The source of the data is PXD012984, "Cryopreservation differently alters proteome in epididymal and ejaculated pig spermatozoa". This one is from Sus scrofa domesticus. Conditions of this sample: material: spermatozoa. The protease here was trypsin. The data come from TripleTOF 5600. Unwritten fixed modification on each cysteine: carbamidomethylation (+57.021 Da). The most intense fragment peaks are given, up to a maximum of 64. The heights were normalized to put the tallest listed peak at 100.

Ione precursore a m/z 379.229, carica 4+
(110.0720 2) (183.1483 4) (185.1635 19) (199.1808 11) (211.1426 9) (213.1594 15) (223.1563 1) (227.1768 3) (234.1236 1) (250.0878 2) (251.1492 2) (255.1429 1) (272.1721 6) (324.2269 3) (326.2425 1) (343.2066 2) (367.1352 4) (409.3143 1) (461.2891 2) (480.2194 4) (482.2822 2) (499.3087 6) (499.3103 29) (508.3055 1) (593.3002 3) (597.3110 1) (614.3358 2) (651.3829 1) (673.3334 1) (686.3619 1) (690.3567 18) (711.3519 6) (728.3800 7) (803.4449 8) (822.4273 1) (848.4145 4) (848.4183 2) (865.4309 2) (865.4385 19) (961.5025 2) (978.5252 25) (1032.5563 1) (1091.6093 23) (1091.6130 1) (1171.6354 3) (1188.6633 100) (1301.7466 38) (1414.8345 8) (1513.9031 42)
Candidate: VLLPLLHNDARPR
Estimated confidence: 99%
Not ruled out: none in contention
Molecular formula: C68H116N22O17 | Calculated monoisotopic mass: 1512.8889 Da | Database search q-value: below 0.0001
Fragment matches: imm H at 110.0720, LP-CO internal at 183.1483, a2 at 185.1635, LL-CO internal at 199.1808, LP internal at 211.1426, b2 at 213.1594, LH-CO internal at 223.1563, LL internal at 227.1768, LH internal at 251.1492, y2-NH3 at 255.1429, y2 at 272.1721, LLP internal at 324.2269, b3 at 326.2425, HND internal at 367.1352, PLLH internal at 461.2891, LHND internal at 480.2194, y4-NH3 at 482.2822, y4 at 499.3103, b9++ at 508.3055, y5-NH3 at 597.3110, y5 at 614.3358, y11++ at 651.3829, PLLHND internal at 690.3567, y6-NH3 at 711.3519, y6 at 728.3800, y7-NH3 at 848.4145, y7 at 865.4385, y8-NH3 at 961.5025, y8 at 978.5252, y9 at 1091.6093, y10-NH3 at 1171.6354, y10 at 1188.6633, y11 at 1301.7466, y12 at 1414.8345, parent at 1513.9031